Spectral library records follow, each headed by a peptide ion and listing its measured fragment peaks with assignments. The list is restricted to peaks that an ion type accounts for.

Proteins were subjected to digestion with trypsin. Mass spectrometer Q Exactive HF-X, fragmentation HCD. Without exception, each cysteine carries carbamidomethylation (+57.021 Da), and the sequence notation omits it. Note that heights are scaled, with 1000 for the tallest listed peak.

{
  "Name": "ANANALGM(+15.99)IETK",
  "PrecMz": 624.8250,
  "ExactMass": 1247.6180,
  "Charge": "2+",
  "ms2": [[129.104, 112, "y1-18"], [130.088, 98, "y1-17"], [147.115, 288, "y1"], [158.095, 138, "a2"], [169.063, 197, "b2-17"], [186.090, 1000, "b2"], [239.117, 56, "b3-18"], [240.101, 70, "b3-17"], [248.164, 199, "y2"], [257.128, 334, "b3"], [299.176, 32, "internal-NAL"], [300.134, 46, "internal-NAN"], [318.152, 56, "internal-LGM(+15.99)"], [354.146, 175, "b4-17"], [359.197, 67, "y3-18"], [371.171, 103, "b4"], [377.208, 119, "y3"], [425.182, 158, "b5-17"], [442.210, 172, "b5"], [447.196, 39, "internal-GM(+15.99)IE"], [472.282, 54, "y4-18"], [490.297, 92, "y4"], [538.270, 76, "b6-17"], [580.798, 41, "y11-17^2"], [630.353, 239, "y6-64"], [637.329, 62, "y5"], [694.353, 820, "y6"], [743.442, 170, "y7-64"], [807.439, 498, "y7"], [814.478, 116, "y8-64"], [878.478, 330, "y8"], [928.522, 147, "y9-64"], [975.493, 36, "y9-17"], [992.519, 221, "y9"], [1046.532, 37, "y10-17"], [1063.554, 166, "y10"]]
}
Match probability: 99%

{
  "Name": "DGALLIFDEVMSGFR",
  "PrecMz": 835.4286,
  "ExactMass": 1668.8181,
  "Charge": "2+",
  "ms2": [[120.082, 115, "Imm-F"], [173.057, 183, "b2"], [227.177, 150, "internal-LL"], [244.096, 1000, "b3"], [357.183, 663, "b4"], [442.272, 148, "a5"], [470.267, 501, "b5"], [583.344, 128, "b6"], [825.394, 277, "y7"], [940.420, 285, "y8"], [1087.500, 961, "y9"], [1200.582, 705, "y10"], [1313.657, 228, "y11"]]
}
Match probability: 99%

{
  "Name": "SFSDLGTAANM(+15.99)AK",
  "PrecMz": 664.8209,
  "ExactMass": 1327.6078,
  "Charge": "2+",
  "ms2": [[104.055, 93, "Imm-M"], [120.083, 248, "Imm-F"], [129.104, 322, "y1-18"], [130.088, 183, "y1-17"], [147.115, 324, "y1"], [200.143, 59, "y2-18"], [201.127, 57, "y2-17"], [207.116, 1000, "a2"], [218.153, 189, "y2"], [235.113, 444, "b2"], [322.145, 87, "b3"], [365.191, 53, "y3"], [419.158, 99, "b4-18"], [437.173, 205, "b4"], [479.237, 113, "y4"], [532.242, 101, "b5-18"], [550.270, 246, "y5"], [557.315, 53, "y6-64"], [621.311, 165, "y6"], [658.362, 55, "y7-64"], [715.383, 304, "y8-64"], [722.358, 138, "y7"], [761.359, 103, "b8-18"], [779.381, 699, "y8"], [828.467, 61, "y9-64"], [892.465, 144, "y9"], [943.500, 54, "y10-64"], [1007.486, 91, "y10"], [1030.534, 133, "y11-64"], [1094.529, 231, "y11"]]
}
Match probability: 99%

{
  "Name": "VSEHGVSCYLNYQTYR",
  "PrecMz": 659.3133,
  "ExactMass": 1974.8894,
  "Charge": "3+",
  "ms2": [[101.073, 254, "Imm-Q"], [110.073, 193, "Imm-H"], [136.077, 1000, "Imm-Y"], [158.095, 102, "y1-17"], [175.121, 326, "y1"], [338.187, 93, "y2"], [439.236, 278, "y3"], [510.238, 96, "b5"], [567.298, 410, "y4"], [609.303, 138, "b6"], [653.313, 129, "prec-18^3"], [696.340, 87, "b7"], [730.362, 434, "y5"], [827.379, 181, "y6-17"], [838.368, 119, "b8-18"], [844.406, 857, "y6"], [856.369, 288, "b8"], [940.465, 118, "y7-17"], [957.493, 246, "y7"], [1019.439, 341, "b9"]]
}
Match probability: 99%

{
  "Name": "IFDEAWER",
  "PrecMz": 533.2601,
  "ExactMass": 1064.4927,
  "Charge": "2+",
  "ms2": [[120.083, 717, "Imm-F"], [158.094, 28, "y1-17"], [159.094, 46, "Imm-W"], [175.121, 228, "y1"], [233.168, 635, "a2"], [235.110, 46, "internal-FD-28"], [245.080, 33, "internal-DE"], [261.163, 118, "b2"], [263.106, 58, "internal-FD"], [287.139, 104, "y2-17"], [304.166, 40, "y2"], [316.120, 37, "internal-DEA"], [376.192, 62, "b3"], [473.222, 29, "y3-17"], [490.247, 142, "y3"], [561.285, 258, "y4"], [672.317, 38, "y5-18"], [690.330, 312, "y5"], [805.358, 1000, "y6"], [952.428, 525, "y7"]]
}
Match probability: 99%